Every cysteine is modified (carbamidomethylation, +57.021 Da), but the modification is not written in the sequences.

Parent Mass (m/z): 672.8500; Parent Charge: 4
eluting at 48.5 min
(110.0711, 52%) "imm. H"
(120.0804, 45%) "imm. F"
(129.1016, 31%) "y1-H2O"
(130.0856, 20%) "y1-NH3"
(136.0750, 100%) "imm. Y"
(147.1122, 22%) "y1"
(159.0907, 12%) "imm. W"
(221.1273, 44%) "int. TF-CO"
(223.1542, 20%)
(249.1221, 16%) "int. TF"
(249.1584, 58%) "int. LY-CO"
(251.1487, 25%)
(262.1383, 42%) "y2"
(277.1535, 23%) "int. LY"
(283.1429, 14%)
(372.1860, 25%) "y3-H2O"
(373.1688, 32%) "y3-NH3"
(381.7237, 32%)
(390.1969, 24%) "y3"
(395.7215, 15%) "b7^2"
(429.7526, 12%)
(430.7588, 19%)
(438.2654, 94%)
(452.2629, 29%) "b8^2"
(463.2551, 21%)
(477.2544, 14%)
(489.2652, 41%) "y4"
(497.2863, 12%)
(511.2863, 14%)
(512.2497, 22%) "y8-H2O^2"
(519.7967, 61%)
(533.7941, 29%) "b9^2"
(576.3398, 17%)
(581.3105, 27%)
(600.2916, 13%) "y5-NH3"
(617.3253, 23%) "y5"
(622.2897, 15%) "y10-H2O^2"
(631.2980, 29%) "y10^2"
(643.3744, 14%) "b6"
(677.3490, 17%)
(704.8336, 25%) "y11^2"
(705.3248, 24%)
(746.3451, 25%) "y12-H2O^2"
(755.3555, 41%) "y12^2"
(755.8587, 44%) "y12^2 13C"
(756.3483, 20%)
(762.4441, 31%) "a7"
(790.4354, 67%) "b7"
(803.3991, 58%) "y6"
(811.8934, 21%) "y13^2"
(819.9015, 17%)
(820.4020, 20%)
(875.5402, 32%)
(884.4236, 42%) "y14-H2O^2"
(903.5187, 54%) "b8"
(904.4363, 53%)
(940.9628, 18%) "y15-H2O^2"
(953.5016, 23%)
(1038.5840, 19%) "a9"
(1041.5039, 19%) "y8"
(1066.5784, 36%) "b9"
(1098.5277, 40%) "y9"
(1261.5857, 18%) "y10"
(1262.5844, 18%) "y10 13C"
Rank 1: LGKRMGFLYLTFYGHTWQVQDK 90%
Modified residues: none
Calculated mass: 2687.3682 Da
Error: +1.0 ppm
Share of listed intensity explained: 70%
Bond coverage: 15 of 21
Measured neutral mass: 2687.371 Da
Order not fixed by the main ion series: L1-G6, H15-T16

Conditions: Sample organism: Homo sapiens. Peptides were produced with trypsin as the protease. The data were collected using HCD fragmentation.